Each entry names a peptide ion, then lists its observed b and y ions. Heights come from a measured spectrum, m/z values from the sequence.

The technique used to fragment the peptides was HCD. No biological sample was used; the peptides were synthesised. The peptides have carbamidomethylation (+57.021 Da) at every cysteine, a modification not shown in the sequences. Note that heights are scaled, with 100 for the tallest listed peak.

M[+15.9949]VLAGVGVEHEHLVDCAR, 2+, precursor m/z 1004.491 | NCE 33
175.119;53.9 y(1), 247.111;100.0 b(2), 360.195;97.8 b(3)
488.254;18.6 b(5), 682.822;23.7 y(11)^2

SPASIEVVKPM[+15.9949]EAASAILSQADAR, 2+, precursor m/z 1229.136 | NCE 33
175.119;17.5 y(1), 185.092;17.4 b(2), 246.156;88.1 y(2)
256.129;29.5 b(3), 343.161;45.5 b(4), 361.183;6.1 y(3)
432.220;4.6 y(4), 456.245;21.2 b(5), 585.288;92.7 b(6)
647.311;20.6 y(6), 684.356;92.1 b(7), 760.395;16.2 y(7)
773.880;4.8 y(15)^2, 783.425;36.1 b(8), 837.928;16.0 y(16)^2
873.479;7.2 y(8), 944.516;6.4 y(9), 1031.548;17.5 y(10)
1102.585;22.9 y(11), 1173.622;19.7 y(12), 1284.650;9.6 b(12)
1302.665;13.6 y(13), 1449.700;6.3 y(14), 1546.753;100.0 y(15)
1674.848;29.8 y(16), 1773.916;11.8 y(17)

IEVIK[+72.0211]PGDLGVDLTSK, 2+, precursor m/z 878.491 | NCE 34
147.113;8.9 y(1), 234.145;3.0 y(2), 243.134;66.8 b(2)
335.193;4.8 y(3), 342.202;46.7 b(3), 448.277;6.2 y(4)
455.286;6.8 b(4), 551.293;4.4 y(11)^2, 563.304;11.4 y(5)
651.351;2.8 y(12)^2, 655.403;1.7 b(5), 662.372;2.6 y(6)
719.393;9.9 y(7), 832.477;9.1 y(8), 947.504;4.2 y(9)
1004.526;8.6 y(10), 1101.579;100.0 y(11), 1301.695;13.5 y(12)
1414.779;3.6 y(13)